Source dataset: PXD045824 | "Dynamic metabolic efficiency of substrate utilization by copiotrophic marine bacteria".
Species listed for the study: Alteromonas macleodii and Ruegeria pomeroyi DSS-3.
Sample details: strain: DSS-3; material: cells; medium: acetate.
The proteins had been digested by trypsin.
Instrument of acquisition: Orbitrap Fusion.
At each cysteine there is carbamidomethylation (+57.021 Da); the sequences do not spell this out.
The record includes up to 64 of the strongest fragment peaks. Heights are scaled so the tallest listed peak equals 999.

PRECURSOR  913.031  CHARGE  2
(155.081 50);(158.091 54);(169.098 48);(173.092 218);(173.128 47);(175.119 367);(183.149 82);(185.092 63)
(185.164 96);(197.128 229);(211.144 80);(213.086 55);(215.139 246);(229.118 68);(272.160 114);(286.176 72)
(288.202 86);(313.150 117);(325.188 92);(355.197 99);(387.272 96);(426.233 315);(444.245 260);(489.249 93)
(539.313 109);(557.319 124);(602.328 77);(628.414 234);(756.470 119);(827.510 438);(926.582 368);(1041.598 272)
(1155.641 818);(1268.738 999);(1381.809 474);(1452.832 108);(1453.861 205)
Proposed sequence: TGITALLNDVAQAGLVLR (confident, 98%)
Calculated monoisotopic mass: 1824.0469 Da
Intensity explained: 85%
Cleavages seen: 13 of 17
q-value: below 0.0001
Source protein: ABC transporter, ATP-binding protein (SPO3642, Q5LMC2)
Protein positions: 270-287
Organism: Ruegeria pomeroyi
Measured neutral mass: 1824.047 Da
Order not fixed by the main ion series: T1-I3, A13-L15
Annotated peaks: 175.119 is y1 | 288.202 is y2 | 387.272 is y3 | 628.414 is y6 | 756.470 is y7 | 827.510 is y8 | 926.582 is y9 | 1041.598 is y10 | 1155.641 is y11 | 1268.738 is y12 | 1381.809 is y13 | 1452.832 is y14 | 272.160 is b3 | 444.245 is b5 | 557.319 is b6 | 158.091 is y1-NH3 | 355.197 is b4-H2O | 426.233 is b5-H2O | 539.313 is b6-H2O | 155.081 is int TA-H2O | 173.092 is int TA | 197.128 is int IT-H2O | 215.139 is int IT | 286.176 is int ITA